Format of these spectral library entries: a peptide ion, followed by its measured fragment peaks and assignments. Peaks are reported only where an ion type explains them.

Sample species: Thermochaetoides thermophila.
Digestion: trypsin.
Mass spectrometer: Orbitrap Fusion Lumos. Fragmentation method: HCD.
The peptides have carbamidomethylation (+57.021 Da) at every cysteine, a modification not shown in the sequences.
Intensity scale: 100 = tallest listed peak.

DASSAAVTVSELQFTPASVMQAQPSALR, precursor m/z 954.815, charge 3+
- 187.07: 6.7% b2
- 217.08: 4.4% int(SE)
- 238.12: 6.9% int(PAS-H2O)
- 242.15: 5.6% int(LQ)
- 256.09: 4.3% b3-H2O
- 256.13: 6.4% int(PAS)
- 270.14: 2.7% int(TPA)
- 274.10: 4.9% b3
- 288.20: 3.7% y2
- 317.14: 4.6% int(ASSA)
- 330.17: 3.9% int(SEL)
- 343.12: 6.4% b4-H2O
- 355.20: 4.0% int(PASV)
- 359.24: 3.0% y3
- 414.16: 15.8% b5-H2O
- 432.17: 7.9% b5
- 446.27: 3.6% y4
- 485.20: 8.5% b6-H2O
- 503.21: 18.9% b6
- 526.30: 2.9% y5-NH3
- 543.32: 54.6% y5
- 584.27: 4.7% b7-H2O
- 602.28: 14.4% b7
- 614.29: 5.2% int(PASVMQ)
- 654.36: 4.2% y6-NH3
- 671.38: 23.3% y6
- 678.36: 9.7% y13++
- 685.31: 16.2% b8-H2O
- 703.33: 6.9% b8
- 742.42: 31.4% y7
- 784.38: 11.6% b9-H2O
- 802.39: 4.6% b9
- 870.48: 26.6% y8
- 984.49: 3.5% y9-NH3
- 1000.46: 4.8% b11-H2O
- 1001.52: 40.7% y9
- 1100.58: 14.3% y10
- 1187.62: 23.3% y11
- 1258.66: 6.8% y12
- 1337.70: 4.9% y13-H2O
- 1355.71: 100.0% y13
- 1456.76: 18.6% y14
- 1603.82: 11.6% y15
- 1731.88: 5.9% y16
Chance of being right: 0.99